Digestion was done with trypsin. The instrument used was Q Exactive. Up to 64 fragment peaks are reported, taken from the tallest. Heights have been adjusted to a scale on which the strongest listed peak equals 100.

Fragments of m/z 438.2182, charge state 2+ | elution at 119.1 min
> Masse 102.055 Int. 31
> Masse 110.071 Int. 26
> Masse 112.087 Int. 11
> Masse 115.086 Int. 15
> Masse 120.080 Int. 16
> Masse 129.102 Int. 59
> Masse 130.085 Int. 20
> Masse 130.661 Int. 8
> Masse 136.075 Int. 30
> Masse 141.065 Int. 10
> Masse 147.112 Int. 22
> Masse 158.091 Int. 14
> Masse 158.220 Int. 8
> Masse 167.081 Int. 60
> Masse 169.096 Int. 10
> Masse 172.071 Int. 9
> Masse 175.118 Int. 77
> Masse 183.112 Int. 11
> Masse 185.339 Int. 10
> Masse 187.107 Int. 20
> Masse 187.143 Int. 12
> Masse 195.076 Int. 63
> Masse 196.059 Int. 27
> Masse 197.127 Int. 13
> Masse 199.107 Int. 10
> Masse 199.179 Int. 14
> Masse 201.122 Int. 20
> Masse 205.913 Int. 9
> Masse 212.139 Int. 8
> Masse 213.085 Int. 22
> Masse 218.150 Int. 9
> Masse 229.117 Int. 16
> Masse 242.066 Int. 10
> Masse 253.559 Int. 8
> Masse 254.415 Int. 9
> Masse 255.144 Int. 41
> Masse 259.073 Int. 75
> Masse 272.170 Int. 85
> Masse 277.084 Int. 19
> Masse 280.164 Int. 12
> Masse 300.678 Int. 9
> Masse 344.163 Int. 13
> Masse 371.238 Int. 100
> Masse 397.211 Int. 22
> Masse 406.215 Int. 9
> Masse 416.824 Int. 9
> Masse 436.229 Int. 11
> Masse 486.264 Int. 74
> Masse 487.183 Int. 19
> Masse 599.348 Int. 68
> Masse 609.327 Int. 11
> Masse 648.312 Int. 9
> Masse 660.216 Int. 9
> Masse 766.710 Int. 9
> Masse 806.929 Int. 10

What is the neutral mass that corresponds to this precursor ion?
The neutral mass is 874.422 Da, from (m/z − 1.00728) × 2.

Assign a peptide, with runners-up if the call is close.
EM(+15.99)IDVPR
Confidence: 99%

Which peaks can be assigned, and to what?
102.055 a1, 112.087 imm. R-NH3, 158.091 y1-NH3, 175.118 y1, 197.127 internal VP, 201.122 internal ID-CO, 213.085 b2-CH4SO, 229.117 internal ID, 255.144 y2-NH3, 259.073 b2-H2O, 272.170 y2, 277.084 b2, 371.238 y3, 406.215 prec-CH4SO²⁺, 486.264 y4, 487.183 b4-H2O, 599.348 y5